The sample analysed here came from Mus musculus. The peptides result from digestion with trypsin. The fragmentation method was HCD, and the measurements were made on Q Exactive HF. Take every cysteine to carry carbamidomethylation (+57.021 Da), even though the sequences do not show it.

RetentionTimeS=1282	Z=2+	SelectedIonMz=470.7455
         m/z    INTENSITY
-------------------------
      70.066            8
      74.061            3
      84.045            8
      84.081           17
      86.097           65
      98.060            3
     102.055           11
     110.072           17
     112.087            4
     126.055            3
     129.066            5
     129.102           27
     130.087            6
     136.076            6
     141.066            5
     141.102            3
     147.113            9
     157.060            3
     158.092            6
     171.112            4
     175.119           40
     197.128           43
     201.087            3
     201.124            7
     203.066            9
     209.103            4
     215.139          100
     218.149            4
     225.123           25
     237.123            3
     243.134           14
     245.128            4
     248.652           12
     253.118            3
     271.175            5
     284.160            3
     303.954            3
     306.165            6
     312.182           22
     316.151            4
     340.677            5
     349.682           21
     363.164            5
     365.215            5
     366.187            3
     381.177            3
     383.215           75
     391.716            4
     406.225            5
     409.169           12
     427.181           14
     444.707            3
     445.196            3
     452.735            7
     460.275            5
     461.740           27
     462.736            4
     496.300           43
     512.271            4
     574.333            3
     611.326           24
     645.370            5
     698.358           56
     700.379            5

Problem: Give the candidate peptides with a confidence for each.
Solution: ELSDIAHR [0.99]

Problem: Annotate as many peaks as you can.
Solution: [(175.119, "y1"), (383.215, "y3"), (496.300, "y4"), (248.652, "y4^2"), (611.326, "y5"), (306.165, "y5^2"), (698.358, "y6"), (349.682, "y6^2"), (406.225, "y7^2"), (243.134, "b2"), (445.196, "b4"), (158.092, "y1-NH3"), (366.187, "y3-NH3"), (340.677, "y6-H2O^2"), (225.123, "b2-H2O"), (427.181, "b4-H2O"), (102.055, "a1"), (215.139, "a2"), (461.740, "parent-H2O^2"), (201.124, "internal LS"), (203.066, "internal SD"), (209.103, "internal AH"), (316.151, "internal LSD"), (84.045, "Imm-E-H2O"), (86.097, "Imm-L/I"), (110.072, "Imm-H"), (112.087, "Imm-R-NH3")]